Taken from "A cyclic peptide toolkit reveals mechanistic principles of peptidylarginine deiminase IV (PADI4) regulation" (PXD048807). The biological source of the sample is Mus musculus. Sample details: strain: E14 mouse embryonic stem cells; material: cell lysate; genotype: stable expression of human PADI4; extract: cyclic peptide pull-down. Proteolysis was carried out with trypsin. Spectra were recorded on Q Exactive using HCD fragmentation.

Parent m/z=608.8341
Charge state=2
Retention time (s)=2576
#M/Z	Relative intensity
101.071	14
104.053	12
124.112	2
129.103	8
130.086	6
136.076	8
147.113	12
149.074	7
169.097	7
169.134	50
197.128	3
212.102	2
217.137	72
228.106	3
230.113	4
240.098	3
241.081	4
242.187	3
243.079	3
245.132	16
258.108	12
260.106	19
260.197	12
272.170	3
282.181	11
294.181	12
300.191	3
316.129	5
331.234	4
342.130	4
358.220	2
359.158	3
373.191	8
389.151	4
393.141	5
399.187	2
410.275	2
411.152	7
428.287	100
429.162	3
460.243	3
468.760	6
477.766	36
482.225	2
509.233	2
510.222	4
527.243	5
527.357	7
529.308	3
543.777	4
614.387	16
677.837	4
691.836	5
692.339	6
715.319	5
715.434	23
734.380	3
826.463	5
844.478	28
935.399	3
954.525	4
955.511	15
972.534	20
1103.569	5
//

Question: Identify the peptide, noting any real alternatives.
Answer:
- IMQETSVPALK	firm, 99%

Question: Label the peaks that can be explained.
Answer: Imm-Q at 101.071 | Imm-M at 104.053 | y1-H2O at 129.103 | y1-NH3 at 130.086 | y1 at 147.113 | PA internal at 169.097 | VP-CO internal at 169.134 | VP internal at 197.128 | a2 at 217.137 | QE-CO internal at 230.113 | QE-H2O internal at 240.098 | y2-H2O at 242.187 | b2 at 245.132 | QE internal at 258.108 | MQ internal at 260.106 | y2 at 260.197 | PAL internal at 282.181 | y3 at 331.234 | y7 2+ at 358.220 | QET internal at 359.158 | b3 at 373.191 | MQE internal at 389.151 | y4-H2O at 410.275 | y4 at 428.287 | y9-H2O 2+ at 477.766 | y5 at 527.357 | y10-NH3 2+ at 543.777 | y6 at 614.387 | y7 at 715.434 | y8-H2O at 826.463 | y8 at 844.478 | y9-H2O at 954.525 | y9-NH3 at 955.511 | y9 at 972.534 | y10 at 1103.569

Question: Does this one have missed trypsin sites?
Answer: Missed sites: 0.

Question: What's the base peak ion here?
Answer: The ion at m/z 428.287 is y4, corresponding to the last 4 residues (PALK), charge 1+.

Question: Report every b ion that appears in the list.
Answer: b2 and b3.

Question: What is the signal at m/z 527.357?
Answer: The peak at m/z 527.357 belongs to y5, i.e. the last 5 residues (VPALK), charge 1+.